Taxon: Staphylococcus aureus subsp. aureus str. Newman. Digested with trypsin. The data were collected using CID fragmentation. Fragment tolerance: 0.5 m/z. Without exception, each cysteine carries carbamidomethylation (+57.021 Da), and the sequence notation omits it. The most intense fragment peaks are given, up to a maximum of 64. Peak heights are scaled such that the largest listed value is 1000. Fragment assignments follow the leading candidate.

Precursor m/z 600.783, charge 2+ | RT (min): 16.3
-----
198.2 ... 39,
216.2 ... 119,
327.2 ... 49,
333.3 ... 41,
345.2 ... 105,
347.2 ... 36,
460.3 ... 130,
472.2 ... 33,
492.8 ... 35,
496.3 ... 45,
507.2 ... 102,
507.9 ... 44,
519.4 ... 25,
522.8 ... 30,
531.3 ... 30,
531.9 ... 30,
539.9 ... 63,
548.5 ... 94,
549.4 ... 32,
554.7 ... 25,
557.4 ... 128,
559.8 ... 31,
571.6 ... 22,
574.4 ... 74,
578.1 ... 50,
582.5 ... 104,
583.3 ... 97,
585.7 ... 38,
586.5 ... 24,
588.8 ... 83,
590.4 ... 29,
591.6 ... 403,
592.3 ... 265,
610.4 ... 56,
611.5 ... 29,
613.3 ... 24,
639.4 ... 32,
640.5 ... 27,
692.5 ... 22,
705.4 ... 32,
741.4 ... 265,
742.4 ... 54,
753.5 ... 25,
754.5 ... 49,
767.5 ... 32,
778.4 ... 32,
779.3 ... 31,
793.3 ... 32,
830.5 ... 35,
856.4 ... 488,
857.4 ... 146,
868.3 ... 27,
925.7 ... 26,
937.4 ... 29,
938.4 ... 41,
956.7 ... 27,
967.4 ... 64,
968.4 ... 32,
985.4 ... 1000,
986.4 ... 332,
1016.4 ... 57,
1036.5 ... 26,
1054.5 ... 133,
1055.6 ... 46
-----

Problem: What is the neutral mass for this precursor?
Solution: 1199.551 Da, found by subtracting 1.00728 from the m/z and multiplying the difference by 2.

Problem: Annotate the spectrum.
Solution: 198.2 b2-H2O; 216.2 b2; 327.2 b3-H2O; 333.3 y3; 345.2 b3; 460.3 b4; 496.3 y4; 548.5 y9-H2O²⁺; 557.4 y9²⁺; 591.6 p-H2O²⁺; 610.4 y5; 611.5 y5 M+1; 705.4 b6; 741.4 y6; 742.4 y6 M+1; 856.4 y7; 857.4 y7 M+1; 868.3 b7; 937.4 b8-H2O; 938.4 b8-NH3; 967.4 y8-H2O; 985.4 y8; 986.4 y8 M+1; 1036.5 b9-H2O; 1054.5 b9; 1055.6 b9 M+1

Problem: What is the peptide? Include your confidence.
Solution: SKEDMNYSVK, 99%

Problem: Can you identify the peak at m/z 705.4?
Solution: Identity of m/z 705.4: b6 - the first 6 residues (SKEDMN), charge 1+.